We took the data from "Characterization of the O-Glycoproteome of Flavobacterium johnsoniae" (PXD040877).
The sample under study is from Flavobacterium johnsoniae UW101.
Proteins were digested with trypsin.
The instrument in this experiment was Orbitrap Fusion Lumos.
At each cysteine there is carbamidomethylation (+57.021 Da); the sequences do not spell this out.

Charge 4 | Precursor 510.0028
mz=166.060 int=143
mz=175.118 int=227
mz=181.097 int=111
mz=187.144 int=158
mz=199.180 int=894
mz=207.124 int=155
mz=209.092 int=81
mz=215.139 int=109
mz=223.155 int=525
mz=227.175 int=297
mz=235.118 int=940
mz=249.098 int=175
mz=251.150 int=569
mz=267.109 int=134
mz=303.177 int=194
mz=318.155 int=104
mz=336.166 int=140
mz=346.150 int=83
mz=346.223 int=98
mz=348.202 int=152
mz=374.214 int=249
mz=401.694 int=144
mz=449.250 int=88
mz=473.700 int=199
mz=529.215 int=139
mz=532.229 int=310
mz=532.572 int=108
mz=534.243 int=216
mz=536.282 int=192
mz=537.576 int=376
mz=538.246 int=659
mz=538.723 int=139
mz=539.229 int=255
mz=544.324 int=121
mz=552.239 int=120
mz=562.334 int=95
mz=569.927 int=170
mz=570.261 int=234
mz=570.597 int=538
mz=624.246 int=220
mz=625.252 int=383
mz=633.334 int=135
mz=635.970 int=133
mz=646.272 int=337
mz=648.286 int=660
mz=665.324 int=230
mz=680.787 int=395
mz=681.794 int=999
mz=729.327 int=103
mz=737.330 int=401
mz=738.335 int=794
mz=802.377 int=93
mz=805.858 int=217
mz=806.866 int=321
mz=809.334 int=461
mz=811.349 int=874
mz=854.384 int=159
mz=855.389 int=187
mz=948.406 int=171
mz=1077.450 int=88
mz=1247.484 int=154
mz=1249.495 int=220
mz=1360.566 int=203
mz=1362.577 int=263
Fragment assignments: 681.794 is y11++, 235.118 is internal-PH, 199.180 is a2, 811.349 is y6, 738.335 is y12++, 648.286 is y5, 538.246 is y13+++, 251.150 is internal-HI, 570.597 is y14+++, 223.155 is internal-HI-CO, 625.252 is y10++, 806.866 is y13++, 227.175 is b2, 1362.577 is y11, 539.229 is y8++, 374.214 is y3, 175.118 is y1, 1249.495 is y10, 534.243 is y4, 303.177 is y2, 855.389 is y14++, 249.098 is internal-EH-H2O, 948.406 is y7, 187.144 is internal-LT-CO, 207.124 is internal-PH-CO, 348.202 is internal-PHI, 336.166 is internal-TPH, 633.334 is internal-PHILGD, 267.109 is internal-EH, 544.324 is b5-H2O, 215.139 is internal-LT, 318.155 is internal-TPH-H2O, 729.327 is y12-H2O++, 562.334 is b5, 449.250 is internal-LTPH, 1077.450 is y8
Best hit: ILTPHILGDEHYNCAQR
Confidence in the match: 99%
Modified residues: only the fixed ones | Formula: C88H137N27O27S | Error: -3.8 ppm | Bonds covered: 14 of 16 | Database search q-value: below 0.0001 | Protein match: ATP synthase subunit beta (atpD, A5FLS1) | Observed mass: 2035.982 Da | Residues whose order the peaks leave open: G8-D9